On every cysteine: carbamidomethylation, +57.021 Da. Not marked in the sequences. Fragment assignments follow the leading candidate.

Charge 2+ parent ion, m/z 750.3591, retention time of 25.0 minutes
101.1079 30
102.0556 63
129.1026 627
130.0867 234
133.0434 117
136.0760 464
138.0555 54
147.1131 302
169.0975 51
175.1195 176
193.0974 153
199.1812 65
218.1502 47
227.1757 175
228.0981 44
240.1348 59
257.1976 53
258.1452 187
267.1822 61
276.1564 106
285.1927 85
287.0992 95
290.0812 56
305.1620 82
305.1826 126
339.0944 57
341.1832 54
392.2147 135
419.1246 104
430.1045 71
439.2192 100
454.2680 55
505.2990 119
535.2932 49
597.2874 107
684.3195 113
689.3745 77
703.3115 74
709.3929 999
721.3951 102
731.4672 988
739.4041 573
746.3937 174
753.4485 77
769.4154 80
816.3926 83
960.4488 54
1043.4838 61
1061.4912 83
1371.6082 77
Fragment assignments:
m/z 147.1131: y(1) +K
m/z 276.1564: y(2) +E
m/z 439.2192: y(3) +Y
m/z 597.2874: y(5) +GT
m/z 684.3195: y(6) +S
m/z 1371.6082: y(12)
m/z 285.1927: b(3) +KGV
m/z 703.3115: b(6) +CEE
m/z 816.3926: b(7) +I
m/z 960.4488: b(9) +SG
m/z 1061.4912: b(10) +T
m/z 129.1026: y(1)-H2O
m/z 130.0867: y(1)-NH3
m/z 258.1452: y(2)-H2O
m/z 169.0975: b(2)-NH3
m/z 267.1822: b(3)-H2O
m/z 1043.4838: b(10)-H2O
m/z 101.1079: a(1)
m/z 257.1976: a(3)
m/z 419.1246: CEE internal
m/z 102.0556: imm(E)
m/z 133.0434: imm(C(cam))
m/z 136.0760: imm(Y)
Match: KGVCEEISGTYEK
Probability correct: 99%
Elemental formula: C63H102N16O24S | Precursor error: +4.2 ppm | Intensity explained: 41% | Protein: Protein AMBP (AMBP, A0A5F5PEG5) | Position in protein: 88-100 | Organism: Equus caballus | Neutral mass: 1498.704 Da

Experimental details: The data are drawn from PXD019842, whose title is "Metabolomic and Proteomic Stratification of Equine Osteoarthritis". Sampled organism(s): Equus caballus. For digestion, trypsin was used. Data acquired on Q Exactive.